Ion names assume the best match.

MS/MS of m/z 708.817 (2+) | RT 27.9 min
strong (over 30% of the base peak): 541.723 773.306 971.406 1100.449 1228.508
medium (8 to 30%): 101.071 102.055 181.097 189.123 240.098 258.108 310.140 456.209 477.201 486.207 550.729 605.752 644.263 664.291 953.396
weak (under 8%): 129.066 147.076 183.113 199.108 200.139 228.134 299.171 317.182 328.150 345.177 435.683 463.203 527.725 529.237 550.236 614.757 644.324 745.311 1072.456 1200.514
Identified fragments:
mz,ion
773.306,b6
1228.508,b10
1100.449,b9
541.723,b9-18^2
971.406,b8
456.209,internal-PTEQ
644.263,b5
189.123,y2
102.055,imm. E
953.396,b8-18
477.201,b8-18^2
101.071,imm. Q
240.098,internal-EQ-18
605.752,b10-18^2
181.097,internal-PT-18
664.291,b11^2
310.140,internal-EPT-18
258.108,internal-EQ
550.729,b9^2
486.207,b8^2
299.171,y3-18
328.150,internal-EPT
529.237,b4
199.108,internal-PT
614.757,b10^2
1200.514,a10
745.311,a6
200.139,internal-QV-28
644.324,y6
228.134,internal-QV
1072.456,a9
317.182,y3
435.683,b7^2
Proposed peptides:
- REQDDEPTEQVA (99%)
Calculated monoisotopic mass: 1415.6165 Da | Matched intensity: 94% | Cleavages seen: 8 of 11 | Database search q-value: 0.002 | Protein: Vitellogenin-6 (vit-6, P18948) | Location: 1549-1560 | Specificity: one end was not made by the enzyme | Order not shown by the fragments: R1-D4

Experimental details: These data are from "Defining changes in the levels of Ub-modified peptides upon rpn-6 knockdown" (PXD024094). The sample was prepared from Caenorhabditis elegans. Conditions of this sample: material: whole worms; genotype: wild type; time: day 5 of adulthood; extract: diGly (K-ε-GG) peptide enrichment; treatment: rpn-6 RNAi. Enzyme used for proteolysis: trypsin. The instrument in this experiment was Q Exactive HF; ions were fragmented by HCD.